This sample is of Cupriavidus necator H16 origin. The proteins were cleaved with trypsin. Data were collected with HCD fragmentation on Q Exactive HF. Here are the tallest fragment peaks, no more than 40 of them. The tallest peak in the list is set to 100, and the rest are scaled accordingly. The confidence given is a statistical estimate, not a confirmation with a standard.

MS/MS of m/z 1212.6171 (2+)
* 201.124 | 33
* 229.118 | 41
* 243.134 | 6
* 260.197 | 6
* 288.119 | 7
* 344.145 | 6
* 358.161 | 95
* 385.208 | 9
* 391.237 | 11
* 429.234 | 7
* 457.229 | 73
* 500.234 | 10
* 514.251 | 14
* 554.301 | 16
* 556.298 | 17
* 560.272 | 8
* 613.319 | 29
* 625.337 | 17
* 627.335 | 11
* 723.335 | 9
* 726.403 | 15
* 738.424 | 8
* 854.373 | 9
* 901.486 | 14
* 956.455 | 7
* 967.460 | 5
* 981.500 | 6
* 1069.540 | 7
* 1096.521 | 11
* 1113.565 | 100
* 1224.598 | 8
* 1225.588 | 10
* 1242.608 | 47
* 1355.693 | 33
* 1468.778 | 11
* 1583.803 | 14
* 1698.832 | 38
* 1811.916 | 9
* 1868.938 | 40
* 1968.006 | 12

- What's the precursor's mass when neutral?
  Computed: 2423.220 Da. Method: (m/z − 1.00728) × 2.

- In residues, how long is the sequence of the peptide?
  A total of 21 residues.

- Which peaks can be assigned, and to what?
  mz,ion
1113.57,y9
358.16,b3
457.23,b4
1242.61,y10
229.12,b2
1868.94,y16
1698.83,y14
201.12,a2
1355.69,y11
613.32,b6
625.34,y5
556.30,b5
554.30,y4
726.40,b7
901.49,y7
1583.80,y13
1968.01,y17
1468.78,y12
391.24,y3
1225.59,y10-17
723.34,int(PDYLAY)
385.21,int(EVVG)
1811.92,y15
560.27,int(PDYLA)
1224.60,y10-18
738.42,y6
429.23,a4
956.46,b9
1069.54,b10
260.20,y2
243.13,int(IE)
344.15,int(IN(+0.98)D)

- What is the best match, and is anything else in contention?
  {"DIEVVGIN(+0.98)DLLEPDYLAYMLK": 0.99}

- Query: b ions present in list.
  b2, b3, b4, b5, b6, b7, b9 and b10.

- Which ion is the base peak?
  The peak at m/z 1113.565 is y9: the last 9 residues (PDYLAYMLK), charge 1+.

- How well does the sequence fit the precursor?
  Against the calculated m/z of 1212.6164, the error is +0.6 ppm.

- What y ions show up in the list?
  y2, y3, y4, y5, y6, y7, y9, y10, y11, y12, y13, y14, y15, y16 and y17.